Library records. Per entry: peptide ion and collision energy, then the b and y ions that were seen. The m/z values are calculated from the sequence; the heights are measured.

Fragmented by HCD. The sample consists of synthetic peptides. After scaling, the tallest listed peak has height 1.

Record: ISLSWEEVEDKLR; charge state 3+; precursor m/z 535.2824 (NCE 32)
175.119: 0.143 (y1),
201.123: 0.437 (b2),
288.203: 0.049 (y2),
380.222: 0.043 (y6++),
401.239: 0.026 (b4),
416.298: 0.136 (y3),
444.743: 0.047 (y7++),
509.264: 0.128 (y8++),
531.325: 0.101 (y4),
602.304: 0.381 (y9++),
645.820: 0.917 (y10++),
660.367: 0.267 (y5),
702.362: 0.593 (y11++),
745.878: 1.000 (y12++),
759.436: 0.199 (y6),
888.479: 0.269 (y7),
1017.521: 0.281 (y8),
1203.600: 0.068 (y9),
1290.632: 0.096 (y10)

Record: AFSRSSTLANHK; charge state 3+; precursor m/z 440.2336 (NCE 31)
147.113: 0.157 (y1),
219.113: 0.131 (b2),
284.172: 0.189 (y2),
291.672: 0.069 (y5++),
398.215: 0.118 (y3),
469.252: 0.436 (y4),
550.794: 1.000 (y10++),
582.336: 0.186 (y5),
624.328: 0.567 (y11++),
636.310: 0.065 (b6),
737.358: 0.253 (b7),
850.442: 0.049 (b8)

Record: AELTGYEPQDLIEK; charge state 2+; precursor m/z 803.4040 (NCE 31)
147.113: 0.113 (y1),
201.087: 0.610 (b2),
276.155: 0.100 (y2),
314.171: 0.194 (b3),
389.239: 0.087 (y3),
415.219: 0.112 (b4),
421.735: 0.050 (y7++),
472.240: 0.041 (b5),
502.324: 0.088 (y4),
617.350: 0.088 (y5),
635.304: 0.046 (b6),
745.409: 0.034 (y6),
764.346: 0.041 (b7),
842.462: 1.000 (y7),
971.504: 0.322 (y8),
1134.568: 0.190 (y9),
1191.589: 0.468 (y10),
1292.637: 0.351 (y11),
1405.721: 0.073 (y12)

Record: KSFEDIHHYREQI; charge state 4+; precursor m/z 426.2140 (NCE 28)
132.102: 0.393 (y1),
216.134: 0.144 (b2),
246.626: 0.022 (b4++),
328.167: 0.133 (y7+++),
332.163: 0.049 (b8+++),
363.203: 0.471 (b3),
365.861: 0.154 (y8+++),
404.204: 0.018 (y9+++),
423.217: 0.184 (y6++),
429.211: 0.095 (b7++),
438.551: 0.036 (b10+++),
447.218: 0.042 (y10+++),
481.565: 0.168 (b11+++),
491.746: 0.773 (y7++),
492.245: 0.495 (b4),
496.241: 0.044 (y11+++),
497.741: 0.055 (b8++),
524.251: 1.000 (b12+++),
525.251: 0.147 (y12+++),
545.304: 0.068 (y4),
548.288: 0.231 (y8++),
579.272: 0.047 (b9++),
605.802: 0.444 (y9++),
607.272: 0.691 (b5),
670.323: 0.265 (y10++),
720.356: 0.057 (b6),
743.857: 0.040 (y11++),
845.426: 0.217 (y6),
857.415: 0.089 (b7)

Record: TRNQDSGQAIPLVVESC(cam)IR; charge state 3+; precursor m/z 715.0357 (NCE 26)
175.119: 0.022 (y1),
258.156: 0.007 (b2),
288.203: 0.008 (y2),
444.202: 0.107 (b8++),
448.234: 0.013 (y3),
479.720: 0.364 (b9++),
535.266: 0.081 (y4),
536.263: 0.145 (b10++),
536.795: 0.529 (y9++),
584.789: 0.027 (b11++),
593.337: 0.033 (y10++),
615.284: 0.011 (b5),
641.331: 0.025 (b12++),
664.308: 0.103 (y5),
690.865: 0.035 (b13++),
763.377: 0.229 (y6),
862.445: 0.144 (y7),
887.397: 0.044 (b8),
958.434: 0.457 (b9),
975.529: 0.057 (y8),
1071.518: 0.460 (b10),
1072.582: 1.000 (y9),
1185.666: 0.009 (y10),
1281.655: 0.009 (b12)

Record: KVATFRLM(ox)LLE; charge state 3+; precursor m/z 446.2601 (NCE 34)
148.060: 1.000 (y1),
228.171: 0.079 (b2),
261.145: 0.119 (y2),
299.208: 0.027 (b3),
352.216: 0.109 (b6++),
400.255: 0.045 (b4),
408.758: 0.355 (b7++),
482.276: 0.837 (b8++),
538.818: 0.354 (b9++),
595.360: 0.030 (b10++),
703.425: 0.016 (b6),
790.449: 0.011 (y6),
816.509: 0.013 (b7),
963.544: 0.078 (b8),
1076.629: 0.021 (b9)

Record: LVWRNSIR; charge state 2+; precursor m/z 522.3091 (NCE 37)
175.119: 1.000 (y1),
213.160: 0.249 (b2),
288.203: 0.055 (y2),
323.193: 0.035 (y5++),
375.235: 0.066 (y3),
378.711: 0.033 (b6++),
416.233: 0.151 (y6++),
465.767: 0.109 (y7++),
489.278: 0.307 (y4),
555.340: 0.063 (b4),
645.379: 0.014 (y5),
669.383: 0.051 (b5),
756.415: 0.290 (b6),
831.458: 0.059 (y6),
869.499: 0.177 (b7),
930.527: 0.013 (y7)

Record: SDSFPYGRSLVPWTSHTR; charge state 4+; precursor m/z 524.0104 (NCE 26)
175.119: 0.052 (y1),
203.066: 0.291 (b2),
207.116: 0.228 (y3++),
290.098: 0.132 (b3),
301.156: 0.017 (y5++),
413.226: 0.039 (y3),
442.722: 0.556 (y7++),
492.257: 0.016 (y8++),
500.258: 0.127 (y4),
520.607: 0.016 (y13+++),
552.958: 1.000 (y14+++),
601.305: 0.199 (y5),
601.981: 0.142 (y15+++),
630.992: 0.123 (y16+++),
653.825: 0.018 (b12++),
669.334: 0.058 (y17+++),
698.876: 0.024 (y12++),
780.408: 0.076 (y13++),
787.385: 0.078 (y6),
828.934: 0.367 (y14++),
884.437: 0.260 (y7)